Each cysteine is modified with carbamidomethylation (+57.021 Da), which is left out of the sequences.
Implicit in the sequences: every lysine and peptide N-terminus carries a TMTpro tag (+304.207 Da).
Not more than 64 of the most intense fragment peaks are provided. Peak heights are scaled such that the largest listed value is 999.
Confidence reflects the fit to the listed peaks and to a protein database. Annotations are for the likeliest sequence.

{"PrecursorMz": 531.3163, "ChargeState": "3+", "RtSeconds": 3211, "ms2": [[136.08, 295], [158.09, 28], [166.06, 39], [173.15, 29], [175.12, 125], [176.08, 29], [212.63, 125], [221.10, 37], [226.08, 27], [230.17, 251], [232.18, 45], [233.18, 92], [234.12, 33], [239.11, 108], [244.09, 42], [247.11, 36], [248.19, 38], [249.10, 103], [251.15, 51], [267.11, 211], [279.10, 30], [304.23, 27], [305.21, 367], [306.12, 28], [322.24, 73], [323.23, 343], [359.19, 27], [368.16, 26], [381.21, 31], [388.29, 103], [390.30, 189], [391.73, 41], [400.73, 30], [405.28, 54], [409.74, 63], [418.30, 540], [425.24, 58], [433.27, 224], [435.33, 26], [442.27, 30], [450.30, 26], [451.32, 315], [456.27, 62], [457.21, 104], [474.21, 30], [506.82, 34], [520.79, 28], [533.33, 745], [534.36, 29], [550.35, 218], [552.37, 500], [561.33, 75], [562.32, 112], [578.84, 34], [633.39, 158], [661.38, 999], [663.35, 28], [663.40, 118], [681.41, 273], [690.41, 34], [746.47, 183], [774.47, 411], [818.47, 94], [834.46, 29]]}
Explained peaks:
int(HE-CO): 239.11
int(DQ): 244.09
int(HE-H2O): 249.10
int(IH): 251.15
int(HE): 267.11
intact tag: 305.21
int(HET): 368.16
a1: 390.30
y4-H2O^2: 400.73
y4^2: 409.74
b1: 418.30
y1: 451.32
b5^2: 456.27
b6^2: 520.79
b2: 533.33
y2-H2O: 534.36
y2: 552.37
a3: 633.39
b3: 661.38
y3-H2O: 663.40
y3: 681.41
a4: 746.47
b4: 774.47
y4: 818.47
Top candidate: LDQIHETK
Match confidence: 0.99
Theoretical neutral mass: 1590.9227 Da
Precursor mass error: +2.8 ppm
Bonds covered: 7 of 7
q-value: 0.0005
Protein match: Rab-like protein 3 (Rabl3, Q9D4V7)
Protein positions: 149-156
Taxon: Mus musculus
Observed mass: 1590.927 Da
Order not shown by the fragments: none

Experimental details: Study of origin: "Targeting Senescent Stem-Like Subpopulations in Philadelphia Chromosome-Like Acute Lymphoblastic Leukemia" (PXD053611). Sample source (organism): Mus musculus. The sample: run type: fraction series; material: leukemia cells from xenograft; health: CRLF2-rearranged Ph-like B-cell acute lymphoblastic leukemia; treatment: ruxolitinib in vivo; extract: TiO2 phosphopeptide enrichment; mixed channels: ruxolitinib 0, 3, 7, 28, 56 days in two xenograft models; fraction: 18. Protease used: trypsin. The instrument was Q Exactive HF, and the fragmentation method was HCD.